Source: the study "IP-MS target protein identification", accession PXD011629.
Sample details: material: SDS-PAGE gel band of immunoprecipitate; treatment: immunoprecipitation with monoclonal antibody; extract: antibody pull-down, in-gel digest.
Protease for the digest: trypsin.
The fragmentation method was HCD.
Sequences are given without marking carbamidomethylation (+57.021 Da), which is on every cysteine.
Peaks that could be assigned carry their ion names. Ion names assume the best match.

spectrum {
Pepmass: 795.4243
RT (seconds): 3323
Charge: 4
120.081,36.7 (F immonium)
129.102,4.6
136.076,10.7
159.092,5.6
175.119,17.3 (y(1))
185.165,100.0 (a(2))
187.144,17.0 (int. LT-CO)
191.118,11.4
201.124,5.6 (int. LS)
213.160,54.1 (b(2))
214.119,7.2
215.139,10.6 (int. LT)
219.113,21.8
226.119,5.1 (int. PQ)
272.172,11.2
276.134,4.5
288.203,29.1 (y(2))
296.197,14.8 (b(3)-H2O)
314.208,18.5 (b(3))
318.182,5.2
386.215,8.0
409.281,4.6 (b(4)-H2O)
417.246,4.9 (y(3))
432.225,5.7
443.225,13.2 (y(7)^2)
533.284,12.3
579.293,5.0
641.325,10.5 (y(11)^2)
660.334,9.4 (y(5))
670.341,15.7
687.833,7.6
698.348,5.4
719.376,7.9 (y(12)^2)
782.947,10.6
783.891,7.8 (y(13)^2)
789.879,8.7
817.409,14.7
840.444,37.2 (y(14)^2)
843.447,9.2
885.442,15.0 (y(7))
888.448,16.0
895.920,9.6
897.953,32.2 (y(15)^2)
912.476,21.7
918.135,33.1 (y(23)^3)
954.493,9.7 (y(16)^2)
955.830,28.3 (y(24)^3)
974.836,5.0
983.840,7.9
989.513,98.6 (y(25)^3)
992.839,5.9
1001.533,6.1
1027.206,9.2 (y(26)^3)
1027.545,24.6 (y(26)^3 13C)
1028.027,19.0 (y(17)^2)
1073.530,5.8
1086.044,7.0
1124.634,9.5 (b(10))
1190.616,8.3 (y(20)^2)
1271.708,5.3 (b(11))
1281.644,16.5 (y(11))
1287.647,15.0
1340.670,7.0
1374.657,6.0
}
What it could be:
1. VLTLSERPLDFLDLERPPTTPQNEEIR (near certain, 99%)
Mods: none
Calculated monoisotopic mass: 3177.6670 Da
Mass error: +0.3 ppm
Cleavages seen: 17 of 26
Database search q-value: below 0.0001
Protein match: Mitochondrial fission factor (MFF, Q9GZY8)
Organism: Homo sapiens
Precursor neutral mass: 3177.668 Da
Stretches of unproven order: S5-R7, P8-D10, P17-T20, P21-Q22, N23-E24
Apparently also in the isolation window: FAVNFQTGFSGNDIAFHFNPR/3 at m/z 796.05, with 219.113 is b(2) | 272.172 is y(2) | 318.182 is b(3) | 386.215 is y(3) | 432.225 is b(4) | 533.284 is y(4) | 579.293 is b(5) | 670.341 is y(5) | 817.409 is y(6) | 888.448 is y(7) | 1001.533 is y(8) | 1374.657 is y(12)